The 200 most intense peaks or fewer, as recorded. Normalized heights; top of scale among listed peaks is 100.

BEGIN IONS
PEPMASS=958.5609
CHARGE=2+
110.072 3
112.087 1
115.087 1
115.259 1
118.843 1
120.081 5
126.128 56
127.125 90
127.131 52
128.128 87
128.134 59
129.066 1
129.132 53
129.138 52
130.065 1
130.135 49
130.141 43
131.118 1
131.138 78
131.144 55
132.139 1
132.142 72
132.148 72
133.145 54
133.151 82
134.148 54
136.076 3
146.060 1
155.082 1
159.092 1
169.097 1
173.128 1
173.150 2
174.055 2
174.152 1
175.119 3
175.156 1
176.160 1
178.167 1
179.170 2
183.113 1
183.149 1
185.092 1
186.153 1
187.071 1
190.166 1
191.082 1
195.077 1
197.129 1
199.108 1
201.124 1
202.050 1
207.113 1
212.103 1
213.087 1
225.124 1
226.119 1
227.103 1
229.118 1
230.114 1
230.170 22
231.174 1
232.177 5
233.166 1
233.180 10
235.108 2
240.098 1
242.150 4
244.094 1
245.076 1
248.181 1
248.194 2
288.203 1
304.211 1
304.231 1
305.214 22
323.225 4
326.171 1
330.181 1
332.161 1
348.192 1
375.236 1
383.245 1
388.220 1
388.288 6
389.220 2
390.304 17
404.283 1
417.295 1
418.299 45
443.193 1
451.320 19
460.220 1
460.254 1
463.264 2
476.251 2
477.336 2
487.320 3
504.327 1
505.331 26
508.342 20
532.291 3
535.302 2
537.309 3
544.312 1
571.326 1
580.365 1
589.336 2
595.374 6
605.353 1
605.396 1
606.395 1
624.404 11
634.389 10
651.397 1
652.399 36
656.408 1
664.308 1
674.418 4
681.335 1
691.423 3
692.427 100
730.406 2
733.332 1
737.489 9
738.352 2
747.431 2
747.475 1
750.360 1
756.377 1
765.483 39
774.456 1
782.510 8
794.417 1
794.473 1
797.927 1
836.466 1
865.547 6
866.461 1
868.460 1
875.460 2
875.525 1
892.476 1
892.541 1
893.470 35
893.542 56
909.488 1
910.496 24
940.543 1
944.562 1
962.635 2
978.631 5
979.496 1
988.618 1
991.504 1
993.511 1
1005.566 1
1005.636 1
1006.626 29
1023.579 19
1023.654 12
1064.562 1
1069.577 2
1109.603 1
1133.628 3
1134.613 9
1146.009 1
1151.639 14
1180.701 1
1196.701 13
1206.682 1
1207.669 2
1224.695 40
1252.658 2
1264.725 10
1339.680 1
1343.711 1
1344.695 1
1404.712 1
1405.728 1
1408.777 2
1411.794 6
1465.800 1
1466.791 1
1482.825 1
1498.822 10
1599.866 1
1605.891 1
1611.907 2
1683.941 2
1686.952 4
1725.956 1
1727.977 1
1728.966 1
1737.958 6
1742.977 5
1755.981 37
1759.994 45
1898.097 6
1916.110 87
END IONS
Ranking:
#1 [TMTpro]-LSFLQLW[Dioxidation]PSGK[TMTpro] - probable
Mods: a TMTpro tag on the N-terminus, dioxidation on W7 and a TMTpro tag on K11
Elemental formula: C78[13C]14H144N16[15N]4O23
Error: +0.4 ppm
Matched intensity: 86%
Bond coverage: 10 of 10
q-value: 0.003
Taxon: Python bivittatus
Residues the ladder does not order: none
Peak annotations:
mz,ion
451.320,y1+
508.342,y2+
595.374,y3+
692.427,y4+
910.496,y5+
1023.579,y6+
1151.639,y7+
1264.725,y8+
1411.794,y9+
1498.822,y10+
418.299,b1+
505.331,b2+
652.399,b3+
765.483,b4+
893.542,b5+
1006.626,b6+
1224.695,b7+
1408.777,b9+
1465.800,b10+
674.418,y4-H2O+
893.470,y5-NH3+
1005.566,y6-H2O+
1133.628,y7-H2O+
1134.613,y7-NH3+
487.320,b2-H2O+
634.389,b3-H2O+
747.475,b4-H2O+
875.525,b5-H2O+
988.618,b6-H2O+
1206.682,b7-H2O+
1207.669,b7-NH3+
390.304,a1+
477.336,a2+
624.404,a3+
737.489,a4+
865.547,a5+
978.631,a6+
1196.701,a7+
1916.110,parent+
185.092,internal PS
207.113,internal SF-CO
235.108,internal SF
242.150,internal LQ
330.181,internal SFL-H2O
332.161,internal LW[Dioxidation]
348.192,internal SFL
389.220,internal FLQ
460.220,internal QLW[Dioxidation]
476.251,internal SFLQ
120.081,imm(F)
159.092,imm(W)
305.214,tag ion
126.128,reporter ion
127.125,reporter ion
127.131,reporter ion
128.128,reporter ion
128.134,reporter ion
129.132,reporter ion
129.138,reporter ion
130.135,reporter ion
130.141,reporter ion
131.138,reporter ion
131.144,reporter ion
132.139,reporter ion
132.142,reporter ion
132.148,reporter ion
133.145,reporter ion
133.151,reporter ion
134.148,reporter ion

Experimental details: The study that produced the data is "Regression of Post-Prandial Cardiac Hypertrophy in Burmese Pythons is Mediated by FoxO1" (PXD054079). The material is from Python bivittatus. Conditions of this sample: material: heart ventricle tissue; mixed: pooled feeding timepoints (TMT multiplex). The digesting enzyme was trypsin. Measured on Q Exactive HF-X. These are deconvoluted peaks, so an ion of higher charge, the precursor included, can appear at its 1+ m/z.